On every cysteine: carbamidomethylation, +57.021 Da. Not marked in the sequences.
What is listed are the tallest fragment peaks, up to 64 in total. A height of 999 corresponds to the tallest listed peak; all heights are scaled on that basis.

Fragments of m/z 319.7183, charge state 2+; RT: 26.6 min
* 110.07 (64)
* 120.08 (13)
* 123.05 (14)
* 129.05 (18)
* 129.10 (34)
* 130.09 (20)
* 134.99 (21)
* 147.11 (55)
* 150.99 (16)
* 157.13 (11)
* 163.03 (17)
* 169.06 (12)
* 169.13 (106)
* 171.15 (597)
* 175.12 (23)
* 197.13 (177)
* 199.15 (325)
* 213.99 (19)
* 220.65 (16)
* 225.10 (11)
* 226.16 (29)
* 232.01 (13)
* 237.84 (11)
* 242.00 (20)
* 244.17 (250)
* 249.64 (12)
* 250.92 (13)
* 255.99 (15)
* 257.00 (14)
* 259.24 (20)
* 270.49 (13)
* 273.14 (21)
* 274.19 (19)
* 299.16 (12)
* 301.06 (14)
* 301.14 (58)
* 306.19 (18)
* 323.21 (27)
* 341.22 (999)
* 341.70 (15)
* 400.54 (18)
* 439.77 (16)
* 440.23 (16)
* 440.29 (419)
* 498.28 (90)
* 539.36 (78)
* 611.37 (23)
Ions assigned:
- 129.10: y1-H2O
- 130.09: y1-NH3
- 147.11: y1
- 169.13: internal VP-CO
- 171.15: a2
- 197.13: internal VP
- 199.15: b2
- 220.65: y4 2+
- 226.16: y2-H2O
- 244.17: y2
- 323.21: y3-H2O
- 341.22: y3
- 440.29: y4
- 539.36: y5
Candidate peptides:
#1 VVVPPK (0.99)
Modifications: none
Theoretical neutral mass: 637.4163 Da
Error: +9.0 ppm
Organism: Homo sapiens
Stretches of unproven order: none

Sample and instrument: Organism(s): Homo sapiens. Enzyme: trypsin. Tandem mass spectra were obtained by HCD.